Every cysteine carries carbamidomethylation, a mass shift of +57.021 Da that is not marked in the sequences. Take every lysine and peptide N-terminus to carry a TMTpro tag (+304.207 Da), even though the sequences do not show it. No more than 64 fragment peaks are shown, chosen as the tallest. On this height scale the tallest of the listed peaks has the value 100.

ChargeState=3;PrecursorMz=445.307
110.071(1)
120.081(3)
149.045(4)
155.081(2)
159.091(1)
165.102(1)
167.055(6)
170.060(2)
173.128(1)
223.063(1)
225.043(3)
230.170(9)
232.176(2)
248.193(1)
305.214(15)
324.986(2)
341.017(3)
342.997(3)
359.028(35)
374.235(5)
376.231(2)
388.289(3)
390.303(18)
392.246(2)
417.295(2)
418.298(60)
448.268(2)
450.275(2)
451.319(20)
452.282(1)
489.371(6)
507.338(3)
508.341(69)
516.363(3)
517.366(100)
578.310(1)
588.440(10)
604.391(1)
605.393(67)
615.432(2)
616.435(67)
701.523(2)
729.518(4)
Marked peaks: 517.37 (b(2)); 508.34 (y(2)); 616.44 (b(3)); 605.39 (y(3)); 418.30 (b(1)); 451.32 (y(1)); 390.30 (a(1)); 305.21 (tag ion); 588.44 (a(3)); 489.37 (a(2)); 729.52 (b(4)); 155.08 (internal PG); 701.52 (a(4))
Top hit: IVVIPGK (confidence 0.98)
PTMs: only the fixed ones
Calculated monoisotopic mass: 1332.8990 Da
Backbone bonds with an ion: 6 of 6
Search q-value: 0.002
Protein match: Histone-arginine methyltransferase CARM1 (Carm1, Q9WVG6)
Position in protein: 236-242
Organism: Mus musculus
Precursor neutral mass: 1332.899 Da
Order not fixed by the main ion series: none

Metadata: Species of origin: Mus musculus. Conditions of this sample: material: chondrocytes; extract: total protein (unenriched); fraction: 12. For digestion, trypsin was used. Instrument = Orbitrap Fusion Lumos.